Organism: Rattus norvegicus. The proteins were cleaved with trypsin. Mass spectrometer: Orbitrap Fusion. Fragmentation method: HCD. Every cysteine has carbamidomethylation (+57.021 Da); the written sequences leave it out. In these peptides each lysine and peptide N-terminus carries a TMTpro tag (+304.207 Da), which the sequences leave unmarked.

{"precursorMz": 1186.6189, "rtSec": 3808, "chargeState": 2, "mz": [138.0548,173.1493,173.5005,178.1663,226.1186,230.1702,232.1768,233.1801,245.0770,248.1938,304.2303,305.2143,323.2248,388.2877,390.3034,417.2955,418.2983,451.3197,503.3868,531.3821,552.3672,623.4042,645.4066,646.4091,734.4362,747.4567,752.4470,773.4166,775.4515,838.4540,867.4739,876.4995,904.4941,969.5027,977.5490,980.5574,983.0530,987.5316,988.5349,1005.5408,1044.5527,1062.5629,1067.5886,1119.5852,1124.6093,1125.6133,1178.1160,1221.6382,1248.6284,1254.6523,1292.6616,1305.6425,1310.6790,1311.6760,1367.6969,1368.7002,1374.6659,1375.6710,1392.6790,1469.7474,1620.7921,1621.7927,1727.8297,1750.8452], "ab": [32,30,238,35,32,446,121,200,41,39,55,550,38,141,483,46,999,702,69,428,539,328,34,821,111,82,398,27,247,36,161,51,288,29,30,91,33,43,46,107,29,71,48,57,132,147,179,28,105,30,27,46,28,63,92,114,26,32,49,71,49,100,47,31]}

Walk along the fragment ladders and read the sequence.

Precursor m/z 1186.6189 at 2+ works out to 2371.223 Da neutral mass.

The y-ion series, read from the C-terminus, with a start of 19.018 (water plus a proton):
y1 451.3197: +432.3019 = K(+304.21)
y2 552.3672: +101.0475 = T
y3 623.4042: +71.0370 = A
y4 752.4470: +129.0428 = E
y5 867.4739: +115.0269 = D
y6 980.5574: +113.0835 = L/I
y7 1067.5886: +87.0312 = S
y8 1124.6093: +57.0207 = G
y 1310.6790: +186.0697 = maybe W, or A + D, or E + G; order not shown
y 1367.6969: +57.0179 = G
Interval from the last y ion to the full peptide (MH+): 1004.53 = a gap (residues unknown)

From the N-terminus, the b series, with one proton (1.007) as its origin:
b1 418.2983: +417.2910 = L/I with the terminal +304.21
b2 531.3821: +113.0838 = L/I
b3 646.4091: +115.0270 = D
b4 775.4515: +129.0424 = E
b5 904.4941: +129.0426 = E
b6 1005.5408: +101.0467 = T
b7 1062.5629: +57.0221 = G
b8 1119.5852: +57.0223 = G
b9 1248.6284: +129.0432 = E
b10 1305.6425: +57.0141 = G
b11 1392.6790: +87.0365 = S
b13 1620.7921: +228.1131 = maybe D + L/I, or E + V, or M + P; order not shown

This spectrum was matched to LLDEETGGEGSLDEATK, which has a computed mass of 2371.225 Da. The masses do not tell L from I, so that choice is not read from the ladders.

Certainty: near certain, 99%
Interpreted peaks: {"245.0770": "internal DE", "305.2143": "whole tag", "390.3034": "a1", "418.2983": "b1", "451.3197": "y1", "503.3868": "a2", "531.3821": "b2", "552.3672": "y2", "623.4042": "y3", "646.4091": "b3", "734.4362": "y4-H2O", "747.4567": "a4", "752.4470": "y4", "775.4515": "b4", "867.4739": "y5", "876.4995": "a5", "904.4941": "b5", "977.5490": "a6", "980.5574": "y6", "987.5316": "b6-H2O", "988.5349": "b6-H2O isotope", "1005.5408": "b6", "1044.5527": "b7-H2O", "1062.5629": "b7", "1067.5886": "y7", "1119.5852": "b8", "1124.6093": "y8", "1125.6133": "y8 isotope", "1178.1160": "precursor-NH3++", "1248.6284": "b9", "1292.6616": "y10-H2O", "1305.6425": "b10", "1310.6790": "y10", "1367.6969": "y11", "1368.7002": "y11 isotope", "1374.6659": "b11-H2O", "1375.6710": "b11-H2O isotope", "1392.6790": "b11", "1620.7921": "b13"}